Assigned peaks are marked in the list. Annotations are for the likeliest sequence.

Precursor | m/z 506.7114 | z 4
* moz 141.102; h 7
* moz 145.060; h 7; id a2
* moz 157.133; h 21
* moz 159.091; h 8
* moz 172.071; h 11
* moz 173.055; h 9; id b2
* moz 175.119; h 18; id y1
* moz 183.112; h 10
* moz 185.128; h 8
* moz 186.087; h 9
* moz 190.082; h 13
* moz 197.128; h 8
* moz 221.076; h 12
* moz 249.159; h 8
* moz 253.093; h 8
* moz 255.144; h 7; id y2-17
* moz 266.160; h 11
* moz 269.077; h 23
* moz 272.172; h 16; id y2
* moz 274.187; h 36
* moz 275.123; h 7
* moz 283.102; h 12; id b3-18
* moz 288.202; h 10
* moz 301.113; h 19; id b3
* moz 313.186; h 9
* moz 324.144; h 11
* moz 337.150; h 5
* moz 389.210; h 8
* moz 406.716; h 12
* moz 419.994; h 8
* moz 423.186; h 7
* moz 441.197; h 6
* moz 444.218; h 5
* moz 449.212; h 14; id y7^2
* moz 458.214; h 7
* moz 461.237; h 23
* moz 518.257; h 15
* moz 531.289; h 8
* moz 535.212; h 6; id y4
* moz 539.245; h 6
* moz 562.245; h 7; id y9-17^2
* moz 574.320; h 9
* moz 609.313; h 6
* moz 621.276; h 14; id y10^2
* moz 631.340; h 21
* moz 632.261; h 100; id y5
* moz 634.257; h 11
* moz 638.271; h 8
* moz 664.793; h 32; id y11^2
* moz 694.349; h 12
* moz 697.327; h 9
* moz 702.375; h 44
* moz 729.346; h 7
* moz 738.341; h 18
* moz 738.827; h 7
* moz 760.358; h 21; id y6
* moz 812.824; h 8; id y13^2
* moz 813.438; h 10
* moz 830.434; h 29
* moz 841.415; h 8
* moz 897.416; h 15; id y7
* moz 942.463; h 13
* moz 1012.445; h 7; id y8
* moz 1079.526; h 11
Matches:
- N[+0.9840]GQVC[+45.9877]FSTQDHKPC[+45.9877]NPR, likely
- NGQ[+0.9840]VC[+45.9877]FSTQDHKPC[+45.9877]NPR, unlikely
Organism: Canis lupus; Precursor neutral mass: 2022.816 Da

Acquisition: Derived from Canis lupus familiaris. Recorded for this sample: strain: MDCK; material: cells; genotype: FLAG-tagged ASK1 stable expression with tetracycline-inducible Scrib shRNA; extract: biotin switch, anti-FLAG immunoprecipitation of ASK1, trypsin digest. Cleavage enzyme: trypsin. The measurements were made on Q Exactive.